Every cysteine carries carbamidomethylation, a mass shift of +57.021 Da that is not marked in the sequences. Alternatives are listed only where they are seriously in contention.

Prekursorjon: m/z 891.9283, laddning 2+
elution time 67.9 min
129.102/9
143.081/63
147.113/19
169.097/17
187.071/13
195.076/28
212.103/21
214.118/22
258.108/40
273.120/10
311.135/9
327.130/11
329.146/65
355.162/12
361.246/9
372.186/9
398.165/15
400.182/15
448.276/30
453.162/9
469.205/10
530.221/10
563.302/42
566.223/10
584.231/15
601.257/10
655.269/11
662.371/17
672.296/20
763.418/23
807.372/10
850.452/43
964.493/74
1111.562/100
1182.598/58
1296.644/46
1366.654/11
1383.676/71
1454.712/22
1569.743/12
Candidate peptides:
1. AAADASNAFNSTVDSTLK (prob. 99%)
Mods: none; Error: -0.6 ppm; Explained intensity: 86%; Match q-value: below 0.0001; Measured neutral mass: 1781.842 Da; Order not fixed by the main ion series: T16-L17
Labelled peaks: 129.102 y1-H2O; 143.081 b2; 147.113 y1; 187.071 int. AD; 214.118 b3; 258.108 int. AAD; 273.120 int. ASN; 311.135 b4-H2O; 329.146 b4; 361.246 y3; 372.186 a5; 400.182 b5; 448.276 y4; 469.205 b6-H2O; 563.302 y5; 584.231 b7-NH3; 601.257 b7; 655.269 b8-NH3; 662.371 y6; 672.296 b8; 763.418 y7; 850.452 y8; 964.493 y9; 1111.562 y10; 1182.598 y11; 1296.644 y12; 1366.654 y13-NH3; 1383.676 y13; 1454.712 y14; 1569.743 y15

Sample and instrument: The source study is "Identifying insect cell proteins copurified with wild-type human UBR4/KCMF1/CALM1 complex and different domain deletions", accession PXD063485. This one is from Trichoplusia ni. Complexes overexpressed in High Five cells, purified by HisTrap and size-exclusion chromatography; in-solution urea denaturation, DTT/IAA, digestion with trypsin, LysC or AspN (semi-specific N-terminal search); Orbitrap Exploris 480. Sample details: strain: High Five cells; material: purified recombinant human UBR4/KCMF1/CALM1 complex with copurified insect proteins; extract: HisTrap affinity and size-exclusion purification. Cleavage enzyme: trypsin. How were the spectra acquired? On Orbitrap Exploris 480, using HCD.